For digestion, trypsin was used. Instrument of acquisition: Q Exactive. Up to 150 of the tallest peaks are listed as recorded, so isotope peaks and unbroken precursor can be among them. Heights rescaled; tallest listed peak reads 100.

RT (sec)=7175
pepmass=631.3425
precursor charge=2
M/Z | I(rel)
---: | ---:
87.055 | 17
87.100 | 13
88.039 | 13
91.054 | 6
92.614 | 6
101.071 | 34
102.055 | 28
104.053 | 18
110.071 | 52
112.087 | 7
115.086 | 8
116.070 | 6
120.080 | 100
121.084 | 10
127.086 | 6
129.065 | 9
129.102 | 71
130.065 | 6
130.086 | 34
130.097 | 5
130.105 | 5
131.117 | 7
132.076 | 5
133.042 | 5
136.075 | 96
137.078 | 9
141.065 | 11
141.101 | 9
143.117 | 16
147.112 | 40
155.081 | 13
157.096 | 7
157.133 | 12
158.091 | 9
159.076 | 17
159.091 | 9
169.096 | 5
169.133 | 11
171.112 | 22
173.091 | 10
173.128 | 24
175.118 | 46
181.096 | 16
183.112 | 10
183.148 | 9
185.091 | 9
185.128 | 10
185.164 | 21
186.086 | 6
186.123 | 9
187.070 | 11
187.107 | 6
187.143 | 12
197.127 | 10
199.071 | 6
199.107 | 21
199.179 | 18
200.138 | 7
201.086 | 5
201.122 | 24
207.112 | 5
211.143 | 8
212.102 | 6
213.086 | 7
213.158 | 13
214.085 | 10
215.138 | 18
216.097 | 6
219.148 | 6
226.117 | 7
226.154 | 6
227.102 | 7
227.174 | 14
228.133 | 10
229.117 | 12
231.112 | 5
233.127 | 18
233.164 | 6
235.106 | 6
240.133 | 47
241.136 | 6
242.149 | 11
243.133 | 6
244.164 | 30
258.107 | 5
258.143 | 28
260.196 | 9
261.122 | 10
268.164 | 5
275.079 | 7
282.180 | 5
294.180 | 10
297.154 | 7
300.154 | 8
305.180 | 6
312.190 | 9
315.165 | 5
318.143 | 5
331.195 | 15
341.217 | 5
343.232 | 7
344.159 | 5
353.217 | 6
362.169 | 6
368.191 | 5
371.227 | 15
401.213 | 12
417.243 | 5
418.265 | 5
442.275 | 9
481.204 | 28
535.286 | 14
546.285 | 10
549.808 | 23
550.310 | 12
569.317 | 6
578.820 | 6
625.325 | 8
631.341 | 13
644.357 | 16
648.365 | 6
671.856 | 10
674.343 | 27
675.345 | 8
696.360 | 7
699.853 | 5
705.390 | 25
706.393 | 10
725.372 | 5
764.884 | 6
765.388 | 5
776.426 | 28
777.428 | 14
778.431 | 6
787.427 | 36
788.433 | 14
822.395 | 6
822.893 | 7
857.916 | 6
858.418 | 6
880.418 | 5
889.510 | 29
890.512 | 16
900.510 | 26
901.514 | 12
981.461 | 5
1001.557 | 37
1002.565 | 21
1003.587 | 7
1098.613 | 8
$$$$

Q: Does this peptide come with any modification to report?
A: Modifications to report: none.

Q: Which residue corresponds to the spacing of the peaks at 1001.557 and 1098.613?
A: The two peaks differ by 97.056; this matches proline (P), residue mass 97.053.

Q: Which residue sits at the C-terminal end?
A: Arginine (R).

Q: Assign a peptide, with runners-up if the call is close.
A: YPTLLQELER, very strong, 99%

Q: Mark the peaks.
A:
m/z 175.12: y1
m/z 417.24: y3
m/z 546.29: y4
m/z 674.34: y5
m/z 787.43: y6
m/z 900.51: y7
m/z 1001.56: y8
m/z 1098.61: y9
m/z 549.81: y9 2+
m/z 261.12: b2
m/z 362.17: b3
m/z 158.09: y1-NH3
m/z 344.16: b3-H2O
m/z 233.13: a2
m/z 631.34: parent 2+
m/z 294.18: int. PTL-H2O
m/z 312.19: int. PTL
m/z 101.07: imm. Q
m/z 102.06: imm. E
m/z 112.09: imm. R-NH3
m/z 136.08: imm. Y
m/z 137.08: imm. Y isotope
m/z 550.31: y9 2+ isotope
m/z 675.35: y5 isotope
m/z 788.43: y6 isotope
m/z 901.51: y7 isotope
m/z 1002.57: y8 isotope

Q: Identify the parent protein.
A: Rac/Cdc42 guanine nucleotide exchange factor 6 (ARHGEF6, A0A671V1Y2), residues 370 to 379.

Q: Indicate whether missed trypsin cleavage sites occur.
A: No missed sites.

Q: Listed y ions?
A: y1, y3, y4, y5, y6, y7, y8 and y9.